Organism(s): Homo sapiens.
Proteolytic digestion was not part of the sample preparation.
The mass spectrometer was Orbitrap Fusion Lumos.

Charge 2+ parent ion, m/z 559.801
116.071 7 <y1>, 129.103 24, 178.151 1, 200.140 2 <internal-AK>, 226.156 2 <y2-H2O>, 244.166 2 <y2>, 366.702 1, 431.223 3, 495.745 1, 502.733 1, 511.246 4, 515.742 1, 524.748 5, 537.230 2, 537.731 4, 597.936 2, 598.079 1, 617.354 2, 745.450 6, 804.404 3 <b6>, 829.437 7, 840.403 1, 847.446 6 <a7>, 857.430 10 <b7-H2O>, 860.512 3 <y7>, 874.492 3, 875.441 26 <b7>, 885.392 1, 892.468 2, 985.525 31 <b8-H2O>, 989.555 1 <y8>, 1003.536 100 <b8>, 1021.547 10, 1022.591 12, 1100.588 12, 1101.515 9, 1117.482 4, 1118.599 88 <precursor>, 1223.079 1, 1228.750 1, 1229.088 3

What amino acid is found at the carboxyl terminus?
P, proline.

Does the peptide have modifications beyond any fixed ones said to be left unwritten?
Modifications to report: none.

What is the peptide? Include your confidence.
#1 EEKRNFAKP, 99%

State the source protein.
Ubinuclein-1 (UBN1, Q9NPG3), residues 713 to 721.

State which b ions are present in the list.
b6, b7 and b8.